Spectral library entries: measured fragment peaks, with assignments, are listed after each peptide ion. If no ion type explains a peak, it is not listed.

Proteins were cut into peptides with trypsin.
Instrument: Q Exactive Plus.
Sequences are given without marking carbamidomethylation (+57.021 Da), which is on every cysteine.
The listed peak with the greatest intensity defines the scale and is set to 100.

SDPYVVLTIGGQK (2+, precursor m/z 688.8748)
129.1024	8	y1-H2O
233.1284	91	internal PY-CO
261.1233	85	internal PY
300.1211	9	b3
332.1937	13	y3
360.1920	43	internal PYV
389.2148	42	y4
435.1893	10	a4
459.2617	15	internal PYVV
463.1830	12	b4
502.2994	16	y5
562.2502	14	b5
587.8437	8	y11++
603.3507	56	y6
716.4321	49	y7
815.4991	100	y8
914.5638	61	y9
1077.6313	11	y10
How sure: 0.99

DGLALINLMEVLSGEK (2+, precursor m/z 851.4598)
185.1283	11	internal LA
258.1467	13	a3
286.1406	100	b3
339.1676	14	b4-H2O
357.1775	82	b4
420.2094	37	y4
442.2644	18	a5
452.2519	10	b5-H2O
470.2637	43	b5
632.3610	12	y6
761.4065	11	y7
892.4564	19	y8
1005.5323	13	y9
1119.5750	70	y10
1232.6511	44	y11
How sure: 0.99

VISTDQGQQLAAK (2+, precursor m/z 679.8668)
129.1023	13	y1-H2O
130.0854	5	y1-NH3
143.0806	3	internal AA
147.1127	15	y1
161.0910	4	internal ST-CO
171.0751	5	internal ST-H2O
185.1647	100	a2
189.0868	6	internal ST
200.1390	2	y2-H2O
201.1226	4	y2-NH3
213.1594	31	b2
218.1495	11	y2
244.0917	3	internal DQ
282.1798	2	b3-H2O
286.1028	4	internal STD-H2O
289.1865	13	y3
300.1905	4	b3
304.1133	2	internal STD
383.2298	2	b4-H2O
402.2708	9	y4
530.3343	6	y5
658.3818	2	y6
715.4106	21	y7
826.4427	9	y8-NH3
843.4681	13	y8
941.4621	2	y9-NH3
958.4966	18	y9
1059.5457	11	y10
1128.5614	2	y11-H2O
1129.5479	5	y11-NH3
1146.5743	48	y11
How sure: 0.99